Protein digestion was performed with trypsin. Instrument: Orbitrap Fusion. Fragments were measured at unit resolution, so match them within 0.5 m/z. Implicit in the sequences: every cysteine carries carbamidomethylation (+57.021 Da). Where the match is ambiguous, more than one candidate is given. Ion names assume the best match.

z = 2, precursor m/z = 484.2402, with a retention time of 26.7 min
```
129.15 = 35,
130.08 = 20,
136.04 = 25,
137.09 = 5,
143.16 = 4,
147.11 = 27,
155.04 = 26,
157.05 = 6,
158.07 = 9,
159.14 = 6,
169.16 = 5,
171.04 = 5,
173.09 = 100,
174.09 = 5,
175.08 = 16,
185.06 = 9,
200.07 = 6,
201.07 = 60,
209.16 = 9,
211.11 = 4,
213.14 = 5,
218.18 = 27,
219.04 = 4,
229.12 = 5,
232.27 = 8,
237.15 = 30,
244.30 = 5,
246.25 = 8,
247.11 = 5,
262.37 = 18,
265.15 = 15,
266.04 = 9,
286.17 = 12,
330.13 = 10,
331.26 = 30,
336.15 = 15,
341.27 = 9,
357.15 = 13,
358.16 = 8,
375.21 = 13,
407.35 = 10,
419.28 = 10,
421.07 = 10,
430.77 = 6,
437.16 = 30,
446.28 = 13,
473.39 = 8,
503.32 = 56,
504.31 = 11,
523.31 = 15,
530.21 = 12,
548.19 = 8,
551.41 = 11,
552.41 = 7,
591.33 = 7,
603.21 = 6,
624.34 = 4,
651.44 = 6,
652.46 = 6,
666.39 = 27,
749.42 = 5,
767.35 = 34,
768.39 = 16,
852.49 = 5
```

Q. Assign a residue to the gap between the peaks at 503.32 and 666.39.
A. That is a gap of 163.07, so it matches tyrosine (Y) (residue mass 163.06).

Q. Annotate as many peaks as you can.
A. 147.11 [y1]; 218.18 [y2]; 331.26 [y3]; 446.28 [y4]; 503.32 [y5]; 666.39 [y6]; 767.35 [y7]; 201.07 [b2]; 129.15 [y1-H2O]; 200.07 [y2-H2O]; 749.42 [y7-H2O]; 173.09 [a2]; 136.04 [immonium Y]; 504.31 [y5 isotope]; 768.39 [y7 isotope]

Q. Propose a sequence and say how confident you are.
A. AETYGDIAK
Match probability: 99%
Close rivals: none in contention

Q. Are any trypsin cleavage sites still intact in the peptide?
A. No.

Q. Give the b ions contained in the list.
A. b2.